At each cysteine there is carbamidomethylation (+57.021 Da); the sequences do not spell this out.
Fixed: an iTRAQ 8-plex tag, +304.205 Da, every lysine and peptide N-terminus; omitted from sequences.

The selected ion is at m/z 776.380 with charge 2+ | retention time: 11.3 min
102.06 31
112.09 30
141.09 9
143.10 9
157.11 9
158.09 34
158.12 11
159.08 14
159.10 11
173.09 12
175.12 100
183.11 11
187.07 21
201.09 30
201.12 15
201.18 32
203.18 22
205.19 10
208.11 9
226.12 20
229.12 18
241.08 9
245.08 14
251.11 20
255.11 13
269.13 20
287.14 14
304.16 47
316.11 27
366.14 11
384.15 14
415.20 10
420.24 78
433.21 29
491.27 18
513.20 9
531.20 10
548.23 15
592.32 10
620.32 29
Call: DAEVERDEER [0.99]
Modified residues: only the fixed ones
Calculated monoisotopic mass: 1550.7479 Da
Explained intensity: 65%
Cleavages seen: 7 of 9
Protein: Myosin heavy chain 14 (Myh14, A0A8I6A9A3)
Position in protein: 1662-1671
Precursor neutral mass: 1550.745 Da
Annotated peaks: 102.06 is immonium E, 112.09 is immonium R-NH3, 157.11 is y1-H2O, 158.09 is y1-NH3, 173.09 is int AE-CO, 175.12 is y1, 201.09 is int AE, 201.12 is int EV-CO, 229.12 is int EV, 245.08 is int DE, 287.14 is y2-NH3, 304.16 is y2, 415.20 is y3-H2O, 420.24 is b1, 433.21 is y3, 491.27 is b2, 531.20 is y4-NH3, 548.23 is y4, 592.32 is a3, 620.32 is b3

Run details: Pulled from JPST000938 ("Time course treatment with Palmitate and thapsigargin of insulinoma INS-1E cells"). Sampled organism(s): Rattus rattus. Experimental condition: material: INS-1E insulinoma cells; strain: INS-1E. Protease used: trypsin. Data were collected with HCD fragmentation on LTQ Orbitrap Velos.